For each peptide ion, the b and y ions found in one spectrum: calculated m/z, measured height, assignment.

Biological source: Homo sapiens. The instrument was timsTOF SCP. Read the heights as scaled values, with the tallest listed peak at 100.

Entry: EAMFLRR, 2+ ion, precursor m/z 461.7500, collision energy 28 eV
(331.220,88.1) = y2
(332.127,42.6) = b3
(444.304,39.6) = y3
(479.196,73.3) = b4
(591.373,100.0) = y4
(722.413,32.7) = y5
(748.381,69.3) = b6
(793.450,40.6) = y6

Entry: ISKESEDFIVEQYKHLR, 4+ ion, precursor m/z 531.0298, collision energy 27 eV
(288.203,21.7) = y2
(395.185,32.5) = b7^2
(422.743,30.4) = y6^2
(425.262,20.6) = y3
(458.261,23.2) = b4
(487.264,100.0) = y7^2
(525.261,32.5) = b9^2
(536.799,53.1) = y8^2
(553.357,28.3) = y4
(593.341,50.0) = y9^2
(666.875,45.9) = y10^2
(674.336,17.5) = b6
(716.420,17.5) = y5
(724.388,20.6) = y11^2
(788.910,46.4) = y12^2
(789.362,29.9) = b7
(832.426,35.6) = y13^2
(844.479,13.4) = y6
(896.947,20.1) = y14^2
(936.431,5.2) = b8
(973.521,10.3) = y7
(1072.590,10.8) = y8

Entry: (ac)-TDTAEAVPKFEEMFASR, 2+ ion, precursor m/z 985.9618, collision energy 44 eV
(259.092,66.3) = b2
(262.151,100.0) = y2
(333.188,73.0) = y3
(360.140,84.3) = b3
(431.177,74.2) = b4
(560.220,96.6) = b5
(611.297,41.6) = y5
(631.257,33.7) = b6
(730.325,55.1) = b7
(827.378,14.6) = b8
(869.382,38.2) = y7
(1016.451,25.9) = y8

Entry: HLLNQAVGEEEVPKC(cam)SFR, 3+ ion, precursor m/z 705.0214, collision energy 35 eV
(251.150,51.2) = b2
(303.672,37.4) = b5^2
(322.187,25.3) = y2
(339.190,11.5) = b6^2
(364.234,59.8) = b3
(388.724,48.9) = b7^2
(397.703,49.4) = y6^2
(409.219,27.0) = y3
(478.277,5.7) = b4
(481.756,43.7) = b9^2
(569.250,54.0) = y4
(606.336,37.4) = b5
(640.801,63.2) = y10^2
(669.311,12.6) = y11^2
(677.373,40.8) = b6
(697.345,24.1) = y5
(754.364,18.4) = y13^2
(776.441,50.6) = b7
(794.398,100.0) = y6
(818.393,12.6) = y14^2
(833.463,37.9) = b8
(875.415,51.2) = y15^2
(893.466,27.6) = y7
(931.957,24.1) = y16^2
(962.505,25.3) = b9
(988.499,24.1) = y17^2
(1022.509,33.9) = y8
(1220.591,48.3) = b11
(1337.615,24.7) = y11

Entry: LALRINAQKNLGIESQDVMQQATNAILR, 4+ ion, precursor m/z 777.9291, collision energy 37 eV
(288.203,39.3) = y2
(341.224,40.1) = b6^2
(344.211,16.5) = y6^2
(401.287,36.4) = y3
(454.314,25.2) = b4
(472.324,40.1) = y4
(507.788,36.4) = y9^2
(561.841,20.7) = b10^2
(567.398,37.2) = b5
(586.367,38.8) = y5
(618.383,19.4) = b11^2
(646.893,20.3) = b12^2
(681.441,9.1) = b6
(687.415,20.7) = y6
(703.436,7.8) = b13^2
(744.385,9.9) = y13^2
(752.478,25.6) = b7
(758.452,100.0) = y7
(767.957,28.9) = b14^2
(811.473,21.5) = b15^2
(875.502,11.6) = b16^2
(880.536,13.6) = b8
(886.510,19.0) = y8
(933.016,33.1) = b17^2
(937.475,35.5) = y17^2
(982.550,26.4) = b18^2
(1014.569,7.8) = y9
(1048.070,9.1) = b19^2
(1112.099,32.6) = b20^2

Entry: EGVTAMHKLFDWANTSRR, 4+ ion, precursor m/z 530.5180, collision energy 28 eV
(317.175,79.0) = y5^2
(352.694,63.0) = y6^2
(445.733,85.7) = y7^2
(503.247,73.1) = y8^2
(519.300,47.1) = y4
(576.781,58.8) = y9^2
(633.323,81.5) = y10^2
(633.343,97.5) = y5
(697.370,100.0) = y11^2
(704.380,8.4) = y6
(765.900,52.9) = y12^2
(831.420,86.6) = y13^2
(866.939,47.9) = y14^2
(890.459,26.0) = y7

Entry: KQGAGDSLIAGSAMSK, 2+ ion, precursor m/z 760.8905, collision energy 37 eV
(365.185,12.8) = y3
(442.241,25.6) = b5
(523.254,84.6) = y5
(580.276,100.0) = y6
(651.313,69.2) = y7
(764.397,30.8) = y8
(870.468,55.1) = b9

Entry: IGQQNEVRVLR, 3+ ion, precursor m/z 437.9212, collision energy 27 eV
(321.724,29.8) = y5^2
(386.245,19.9) = y6^2
(387.271,20.5) = y3
(443.267,27.7) = y7^2
(507.296,14.0) = y8^2
(512.780,34.3) = b9^2
(541.273,26.7) = b5
(543.373,32.9) = y4
(569.322,15.8) = b10^2
(571.325,15.4) = y9^2
(599.836,100.0) = y10^2
(642.441,17.8) = y5
(670.315,3.4) = b6
(771.484,15.4) = y6
(885.526,7.2) = y7

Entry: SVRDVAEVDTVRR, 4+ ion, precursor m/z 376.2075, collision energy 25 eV
(229.622,64.2) = b4^2
(266.172,41.2) = y4^2
(323.685,44.1) = y5^2
(331.220,22.5) = y2
(343.209,51.5) = b3
(373.219,47.6) = y6^2
(428.730,41.7) = b8^2
(437.741,53.4) = y7^2
(458.236,100.0) = b4
(473.259,28.9) = y8^2
(522.793,22.5) = y9^2
(531.336,41.7) = y4
(557.304,24.0) = b5
(580.307,32.8) = y10^2
(646.363,14.2) = y5